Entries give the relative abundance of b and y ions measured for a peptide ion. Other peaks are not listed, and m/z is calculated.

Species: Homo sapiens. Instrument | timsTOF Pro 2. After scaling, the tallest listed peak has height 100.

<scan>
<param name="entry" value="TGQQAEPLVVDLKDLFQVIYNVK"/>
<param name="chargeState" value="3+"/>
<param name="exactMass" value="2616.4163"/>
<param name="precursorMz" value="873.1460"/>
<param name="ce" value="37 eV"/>
<mzs>360.224 415.194 486.231 523.287 615.273 636.372 863.499 1102.122 1166.152</mzs>
<intensities>11 49 28 13 100 23 26 41 15</intensities>
<label>"y3+" "b4+" "b5+" "y4+" "b6+" "y5+" "y7+" "y19++" "y20++"</label>
</scan>

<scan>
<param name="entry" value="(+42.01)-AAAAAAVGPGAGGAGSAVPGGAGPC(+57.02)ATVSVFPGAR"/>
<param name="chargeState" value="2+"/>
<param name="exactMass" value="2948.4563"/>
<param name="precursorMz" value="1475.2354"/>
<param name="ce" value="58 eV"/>
<mzs>256.129 303.178 327.166 398.203 400.230 469.241 547.299 568.309 625.330 646.367 733.399 779.405 850.442 907.463 933.515 1035.522 1179.575 1261.636 1349.681 1600.790 1699.858</mzs>
<intensities>45 26 39 16 43 71 100 57 44 18 30 19 26 58 27 8 30 34 16 21 31</intensities>
<label>"b3+" "y3+" "b4+" "b5+" "y4+" "b6+" "y5+" "b7+" "b8+" "y6+" "y7+" "b10+" "b11+" "b12+" "y9+" "b14+" "b16+" "y12+" "b18+" "y17+" "y18+"</label>
</scan>

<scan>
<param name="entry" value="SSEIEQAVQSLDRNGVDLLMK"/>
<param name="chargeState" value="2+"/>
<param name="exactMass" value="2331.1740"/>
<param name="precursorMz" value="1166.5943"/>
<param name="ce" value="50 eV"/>
<mzs>278.153 391.237 504.321 775.438 889.481 1360.725 1658.889</mzs>
<intensities>98 84 93 16 93 100 20</intensities>
<label>"y2+" "y3+" "y4+" "y7+" "y8+" "y12+" "y15+"</label>
</scan>

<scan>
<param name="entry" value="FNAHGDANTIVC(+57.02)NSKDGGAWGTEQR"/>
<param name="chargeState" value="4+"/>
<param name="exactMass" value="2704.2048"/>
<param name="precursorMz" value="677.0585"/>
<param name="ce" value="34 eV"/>
<mzs>303.178 388.688 432.220 464.699 470.215 527.236 533.268 590.289 602.789 642.263 703.326 713.300 776.369 783.342 827.343 832.876 904.427 928.391 929.910 961.449 1041.475 1058.469 1076.476</mzs>
<intensities>24 18 51 75 32 31 34 100 20 31 42 42 41 24 34 62 17 28 18 24 13 52 45</intensities>
<label>"y2+" "y6++" "y3+" "b9++" "b4+" "b5+" "y4+" "y5+" "y11++" "b6+" "y13++" "b7+" "y6+" "y14++" "b8+" "y15++" "y8+" "b9+" "b18++" "y9+" "b10+" "b20++" "y10+"</label>
</scan>

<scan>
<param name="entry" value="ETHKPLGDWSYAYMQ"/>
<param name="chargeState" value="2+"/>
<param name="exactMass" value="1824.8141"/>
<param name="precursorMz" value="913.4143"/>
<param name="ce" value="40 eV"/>
<mzs>278.117 368.156 441.180 496.251 512.217 593.304 1385.648 1458.672</mzs>
<intensities>46 61 65 41 100 39 19 44</intensities>
<label>"y2+" "b3+" "y3+" "b4+" "y4+" "b5+" "b12+" "y12+"</label>
</scan>

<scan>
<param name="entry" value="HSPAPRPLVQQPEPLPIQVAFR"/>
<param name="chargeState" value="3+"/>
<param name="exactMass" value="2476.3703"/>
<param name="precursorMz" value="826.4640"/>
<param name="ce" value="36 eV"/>
<mzs>225.098 478.277 492.293 520.816 542.307 606.336 633.864 654.862 719.383 830.488 1040.625 1043.102 1127.147 1211.664 1266.720</mzs>
<intensities>11 37 11 100 10 68 22 31 23 35 9 9 32 62 47</intensities>
<label>"b2+" "b9++" "y4+" "y9++" "b10++" "b11++" "y11++" "b12++" "b13++" "y7+" "y9+" "y18++" "y20++" "b11+" "y11+"</label>
</scan>

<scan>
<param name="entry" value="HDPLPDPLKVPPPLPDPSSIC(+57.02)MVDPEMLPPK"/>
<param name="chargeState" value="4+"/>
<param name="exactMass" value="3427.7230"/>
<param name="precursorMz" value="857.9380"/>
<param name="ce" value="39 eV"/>
<mzs>244.166 341.218 386.685 443.227 463.230 556.809 585.343 605.335 653.861 758.930 811.438 864.970 926.465 1000.528 1025.534 1309.653</mzs>
<intensities>64 68 78 72 79 69 69 31 81 100 31 75 15 62 33 44</intensities>
<label>"y2+" "y3+" "b7++" "b8++" "b4+" "b10++" "y5+" "b11++" "b12++" "b14++" "y7+" "b16++" "y8+" "b19++" "y9+" "b24++"</label>
</scan>

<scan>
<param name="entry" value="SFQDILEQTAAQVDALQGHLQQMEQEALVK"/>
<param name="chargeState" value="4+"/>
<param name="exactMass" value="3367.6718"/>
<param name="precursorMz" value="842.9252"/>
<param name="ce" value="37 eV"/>
<mzs>474.247 478.193 538.276 591.277 704.361 727.377 755.888 816.446 833.404 876.459 911.978 969.491 1019.025 1075.545 1083.055 1083.545 1118.573 1133.547 1154.092 1203.604</mzs>
<intensities>24 39 47 11 22 23 44 33 23 64 30 46 56 31 100 49 13 11 10 54</intensities>
<label>"y8++" "b4+" "y9++" "b5+" "b6+" "y12++" "y13++" "y7+" "b7+" "y15++" "y16++" "y17++" "y18++" "y9+" "y19++" "b20++" "y20++" "b10+" "y21++" "y10+"</label>
</scan>

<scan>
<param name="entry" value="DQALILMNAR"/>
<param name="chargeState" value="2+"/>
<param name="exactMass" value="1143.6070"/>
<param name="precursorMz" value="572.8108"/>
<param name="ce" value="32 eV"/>
<mzs>244.093 315.130 428.214 491.239 541.298 604.324 717.408 830.492 901.529</mzs>
<intensities>62 18 68 15 17 100 38 50 67</intensities>
<label>"b2+" "b3+" "b4+" "y4+" "b5+" "y5+" "y6+" "y7+" "y8+"</label>
</scan>

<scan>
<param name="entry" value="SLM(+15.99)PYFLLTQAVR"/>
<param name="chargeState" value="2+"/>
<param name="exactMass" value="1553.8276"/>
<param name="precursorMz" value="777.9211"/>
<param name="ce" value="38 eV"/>
<mzs>274.187 345.224 348.159 473.283 574.331 687.415 800.499 947.567 981.511 1110.631 1207.683</mzs>
<intensities>60 83 67 100 62 23 23 94 23 44 88</intensities>
<label>"y2+" "y3+" "b3+" "y4+" "y5+" "y6+" "y7+" "y8+" "b8+" "y9+" "y10+"</label>
</scan>

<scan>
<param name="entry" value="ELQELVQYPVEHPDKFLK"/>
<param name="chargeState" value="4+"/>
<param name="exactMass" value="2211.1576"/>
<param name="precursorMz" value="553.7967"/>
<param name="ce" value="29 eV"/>
<mzs>260.197 371.193 407.265 500.235 535.360 605.335 613.319 650.387 686.867 712.388 733.370 747.440 884.499 1013.541 1100.562 1112.610 1209.663</mzs>
<intensities>100 77 28 47 37 61 22 12 42 77 26 67 11 59 32 28 26</intensities>
<label>"y2+" "b3+" "y3+" "b4+" "y4+" "y10++" "b5+" "y5+" "y11++" "b6+" "b12++" "y6+" "y7+" "y8+" "b9+" "y9+" "y10+"</label>
</scan>

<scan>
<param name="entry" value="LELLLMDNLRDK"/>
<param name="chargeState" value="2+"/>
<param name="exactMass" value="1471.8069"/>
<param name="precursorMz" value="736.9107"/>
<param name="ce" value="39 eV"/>
<mzs>243.134 356.218 418.241 469.302 531.325 582.386 645.368 713.427 760.395 828.454 891.435 1004.519 1117.603 1211.682 1230.688 1326.709</mzs>
<intensities>83 55 7 100 32 10 43 14 14 8 50 38 7 40 8 8</intensities>
<label>"b2+" "b3+" "y3+" "b4+" "y4+" "b5+" "y5+" "b6+" "y6+" "b7+" "y7+" "y8+" "y9+" "b10+" "y10+" "b11+"</label>
</scan>